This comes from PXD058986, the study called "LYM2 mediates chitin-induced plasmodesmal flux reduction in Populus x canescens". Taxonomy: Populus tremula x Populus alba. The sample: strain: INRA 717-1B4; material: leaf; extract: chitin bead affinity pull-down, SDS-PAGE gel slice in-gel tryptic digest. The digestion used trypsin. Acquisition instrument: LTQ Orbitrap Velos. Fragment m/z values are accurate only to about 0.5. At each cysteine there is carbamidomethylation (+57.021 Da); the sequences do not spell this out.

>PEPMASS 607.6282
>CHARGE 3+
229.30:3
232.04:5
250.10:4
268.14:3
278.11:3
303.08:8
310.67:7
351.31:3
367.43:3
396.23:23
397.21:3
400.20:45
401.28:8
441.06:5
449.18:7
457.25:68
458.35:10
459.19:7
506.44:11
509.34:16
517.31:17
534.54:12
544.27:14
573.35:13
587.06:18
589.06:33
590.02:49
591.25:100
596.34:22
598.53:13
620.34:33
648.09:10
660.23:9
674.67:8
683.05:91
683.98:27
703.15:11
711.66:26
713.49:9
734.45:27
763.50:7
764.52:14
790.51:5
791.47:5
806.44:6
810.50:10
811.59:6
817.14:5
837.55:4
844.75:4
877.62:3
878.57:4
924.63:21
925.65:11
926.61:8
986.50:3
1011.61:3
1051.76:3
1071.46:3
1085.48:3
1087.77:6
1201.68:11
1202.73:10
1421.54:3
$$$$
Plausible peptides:
- GPLQLS(+27.99)WNYNYGPAGR (low, 40%)
- GPIQLS(+27.99)WNYNYGPAGR (low, 40%)
- another sequence or form (very low, 20%)
These differ only by I and L, which have the same mass.
Precursor neutral mass: 1819.863 Da
Ion assignments, taking the likeliest candidate: 229.30 [y5++], 232.04 [y2], 250.10 [b3-H2O], 268.14 [b3], 303.08 [y3], 310.67 [y6++], 396.23 [b4], 397.21 [b4 M+1], 400.20 [y4], 401.28 [y4 M+1], 449.18 [y8++], 457.25 [y5], 458.35 [y5 M+1], 506.44 [y9++], 509.34 [b5], 544.27 [b9++], 596.34 [a6], 620.34 [y6], 683.05 [b11++], 711.66 [b12++], 713.49 [y12++], 734.45 [y7], 810.50 [b7], 811.59 [b7 M+1], 924.63 [b8], 925.65 [b8 M+1], 1011.61 [y9], 1201.68 [b10], 1202.73 [b10 M+1], 1421.54 [b12]